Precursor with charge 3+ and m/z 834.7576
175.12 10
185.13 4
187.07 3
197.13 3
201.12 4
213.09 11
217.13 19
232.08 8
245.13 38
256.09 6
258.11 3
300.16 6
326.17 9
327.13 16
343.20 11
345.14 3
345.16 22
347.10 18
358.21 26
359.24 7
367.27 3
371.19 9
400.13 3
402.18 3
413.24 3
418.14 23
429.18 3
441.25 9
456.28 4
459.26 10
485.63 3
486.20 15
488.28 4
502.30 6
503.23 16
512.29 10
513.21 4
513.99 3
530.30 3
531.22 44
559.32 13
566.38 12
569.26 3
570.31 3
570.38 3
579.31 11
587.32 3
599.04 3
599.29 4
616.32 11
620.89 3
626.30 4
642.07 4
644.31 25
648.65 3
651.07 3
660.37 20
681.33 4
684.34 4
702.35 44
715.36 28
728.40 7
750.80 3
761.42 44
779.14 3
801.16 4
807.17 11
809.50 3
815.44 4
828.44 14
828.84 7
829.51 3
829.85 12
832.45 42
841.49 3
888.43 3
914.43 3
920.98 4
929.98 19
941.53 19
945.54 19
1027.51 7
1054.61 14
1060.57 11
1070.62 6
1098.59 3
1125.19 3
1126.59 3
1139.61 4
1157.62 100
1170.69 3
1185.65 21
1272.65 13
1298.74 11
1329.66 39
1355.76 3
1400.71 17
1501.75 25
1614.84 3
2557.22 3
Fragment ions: 175.12 = y1; 359.24 = y3; 488.28 = y4; 559.32 = y5; 660.37 = y6; 761.42 = y7; 832.45 = y8; 945.54 = y9; 1060.57 = y10; 1157.62 = y11; 579.31 = y11++; 1272.65 = y12; 1329.66 = y13; 1400.71 = y14; 1501.75 = y15; 1614.84 = y16; 929.98 = y18++; 187.07 = b2; 347.10 = b3; 418.14 = b4; 531.22 = b5; 644.31 = b6; 888.43 = b8; 1139.61 = y11-H2O; 570.31 = y11-H2O++; 920.98 = y18-H2O++; 400.13 = b4-H2O; 513.21 = b5-H2O; 626.30 = b6-H2O; 503.23 = a5; 616.32 = a6; 185.13 = internal AL; 213.09 = internal DP; 217.13 = internal PF-CO; 232.08 = internal C[Carbamidomethyl]A; 245.13 = internal PF; 300.16 = internal DLA; 326.17 = internal PDL; 343.20 = internal LTAG; 345.14 = internal TAGD; 345.16 = internal C[Carbamidomethyl]AL; 358.21 = internal IPF; 459.26 = internal PFLT; 530.30 = internal PFLTA; 587.32 = internal PFLTAG
Call: GEC[Carbamidomethyl]ALIPFLTAGDPDLATTAEALR - 99%
Modifications: carbamidomethylation on C3; Monoisotopic mass: 2501.2472 Da; Precursor error: +1.5 ppm; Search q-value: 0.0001; Species: Synechocystis sp.; Observed mass: 2501.251 Da

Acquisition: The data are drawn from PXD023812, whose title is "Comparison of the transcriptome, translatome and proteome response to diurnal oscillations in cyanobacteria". Species sampled: Synechocystis sp. PCC 6803 substr. GT-I. The sample: strain: PCC 6803 substrain GT-I; material: cells; medium: BG-11; setting: turbidostat photobioreactor, artificial day-night light regime, 7% CO2. The proteins had been digested by trypsin. Fragmentation: HCD; instrument: Q Exactive HF.